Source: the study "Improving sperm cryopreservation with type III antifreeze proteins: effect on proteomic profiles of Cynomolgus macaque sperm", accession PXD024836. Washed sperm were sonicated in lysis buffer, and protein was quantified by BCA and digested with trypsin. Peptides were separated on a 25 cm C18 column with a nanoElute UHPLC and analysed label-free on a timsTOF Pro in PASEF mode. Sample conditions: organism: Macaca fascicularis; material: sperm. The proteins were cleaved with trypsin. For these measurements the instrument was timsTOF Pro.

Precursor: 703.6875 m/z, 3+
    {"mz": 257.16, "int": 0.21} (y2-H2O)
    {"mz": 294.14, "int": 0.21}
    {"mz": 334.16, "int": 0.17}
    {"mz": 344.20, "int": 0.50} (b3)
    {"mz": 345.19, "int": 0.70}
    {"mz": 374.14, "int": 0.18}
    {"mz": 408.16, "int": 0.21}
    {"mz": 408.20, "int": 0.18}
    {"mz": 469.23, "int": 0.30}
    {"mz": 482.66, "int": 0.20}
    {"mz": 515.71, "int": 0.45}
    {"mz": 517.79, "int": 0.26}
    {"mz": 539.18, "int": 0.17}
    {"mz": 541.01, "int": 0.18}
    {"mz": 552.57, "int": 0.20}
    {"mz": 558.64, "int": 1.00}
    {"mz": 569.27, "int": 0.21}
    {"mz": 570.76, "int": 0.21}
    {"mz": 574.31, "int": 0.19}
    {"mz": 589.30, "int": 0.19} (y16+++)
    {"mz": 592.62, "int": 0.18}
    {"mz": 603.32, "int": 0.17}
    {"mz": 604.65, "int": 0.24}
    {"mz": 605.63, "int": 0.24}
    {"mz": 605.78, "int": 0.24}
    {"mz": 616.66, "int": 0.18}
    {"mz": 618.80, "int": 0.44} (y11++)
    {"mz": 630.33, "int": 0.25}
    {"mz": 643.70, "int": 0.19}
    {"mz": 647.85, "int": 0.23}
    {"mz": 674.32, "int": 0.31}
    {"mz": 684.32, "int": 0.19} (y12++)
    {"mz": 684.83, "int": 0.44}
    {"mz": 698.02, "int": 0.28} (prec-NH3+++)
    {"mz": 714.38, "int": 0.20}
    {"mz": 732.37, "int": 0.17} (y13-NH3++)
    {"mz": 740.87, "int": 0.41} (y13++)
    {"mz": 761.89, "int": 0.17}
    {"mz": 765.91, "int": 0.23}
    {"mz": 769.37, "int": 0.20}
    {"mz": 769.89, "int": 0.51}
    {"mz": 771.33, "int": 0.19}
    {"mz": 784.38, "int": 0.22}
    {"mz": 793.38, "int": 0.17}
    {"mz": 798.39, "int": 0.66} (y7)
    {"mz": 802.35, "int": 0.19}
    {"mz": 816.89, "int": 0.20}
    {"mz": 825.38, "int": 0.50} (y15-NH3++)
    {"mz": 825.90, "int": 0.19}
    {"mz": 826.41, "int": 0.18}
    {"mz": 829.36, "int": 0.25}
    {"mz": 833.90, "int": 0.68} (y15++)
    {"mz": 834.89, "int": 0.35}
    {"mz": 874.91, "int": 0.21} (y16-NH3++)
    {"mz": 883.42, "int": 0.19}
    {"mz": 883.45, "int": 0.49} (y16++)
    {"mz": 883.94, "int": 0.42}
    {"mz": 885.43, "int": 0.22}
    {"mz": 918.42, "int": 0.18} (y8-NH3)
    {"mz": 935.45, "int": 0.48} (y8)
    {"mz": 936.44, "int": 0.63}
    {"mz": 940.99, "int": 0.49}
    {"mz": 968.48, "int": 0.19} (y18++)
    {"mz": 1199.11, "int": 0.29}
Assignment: [Delta:H(2)C(2)]-FGIVEGLMTTVHSYTATQK (about even, 40%); or another sequence or form (about even, 60%)